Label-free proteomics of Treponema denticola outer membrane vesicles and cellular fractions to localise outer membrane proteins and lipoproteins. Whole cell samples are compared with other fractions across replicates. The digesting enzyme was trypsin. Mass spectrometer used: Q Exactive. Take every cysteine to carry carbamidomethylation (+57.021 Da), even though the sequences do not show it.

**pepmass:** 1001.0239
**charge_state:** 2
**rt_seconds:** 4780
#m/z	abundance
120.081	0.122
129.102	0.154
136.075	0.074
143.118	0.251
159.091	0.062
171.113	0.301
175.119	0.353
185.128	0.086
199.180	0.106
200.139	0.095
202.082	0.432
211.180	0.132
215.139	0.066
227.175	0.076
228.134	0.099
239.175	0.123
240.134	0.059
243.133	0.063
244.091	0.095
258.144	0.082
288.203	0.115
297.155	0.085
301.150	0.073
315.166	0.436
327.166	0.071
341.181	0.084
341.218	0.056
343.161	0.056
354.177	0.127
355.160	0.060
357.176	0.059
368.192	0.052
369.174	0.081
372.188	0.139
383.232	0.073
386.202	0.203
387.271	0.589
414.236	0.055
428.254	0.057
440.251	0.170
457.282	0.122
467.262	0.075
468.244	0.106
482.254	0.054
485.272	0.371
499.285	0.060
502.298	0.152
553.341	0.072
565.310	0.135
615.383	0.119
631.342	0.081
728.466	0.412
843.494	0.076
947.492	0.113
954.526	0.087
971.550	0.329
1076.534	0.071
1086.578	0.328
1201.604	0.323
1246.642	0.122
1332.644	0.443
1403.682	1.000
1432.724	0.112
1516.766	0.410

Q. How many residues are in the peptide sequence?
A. 18 residues.

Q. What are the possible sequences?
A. AVSNLIAMDDQDIIDVLR
Estimated confidence: 99%

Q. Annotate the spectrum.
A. {"a2": 143.118, "b2": 171.113, "y1": 175.119, "IA internal": 185.128, "LI-CO internal": 199.180, "NL-CO internal": 200.139, "SN internal": 202.082, "LI internal": 227.175, "NL internal": 228.134, "b3-H2O": 240.134, "DQ internal": 244.091, "b3": 258.144, "y2": 288.203, "SNL-H2O internal": 297.155, "VSN internal": 301.150, "SNL internal": 315.166, "NLI internal": 341.218, "b4-H2O": 354.177, "b4-NH3": 355.160, "QDI internal": 357.176, "b4": 372.188, "y3": 387.271, "VSNL internal": 414.236, "b5-H2O": 467.262, "b5-NH3": 468.244, "b5": 485.272, "y4": 502.298, "y5": 615.383, "y6": 728.466, "y7": 843.494, "y8-NH3": 954.526, "y8": 971.550, "y9": 1086.578, "y10": 1201.604, "y11": 1332.644, "y12": 1403.682, "y13": 1516.766}

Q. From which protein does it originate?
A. Flagellar protein FlbB (TDE_1334, Q73N22), residues 157 to 174.

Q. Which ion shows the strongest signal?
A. The peak at m/z 1403.682 comes from y12, that is, the last 12 residues (AMDDQDIIDVLR), charge 1+.

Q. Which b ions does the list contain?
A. b2, b3, b4 and b5.

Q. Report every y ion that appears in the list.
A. y1, y2, y3, y4, y5, y6, y7, y8, y9, y10, y11, y12 and y13.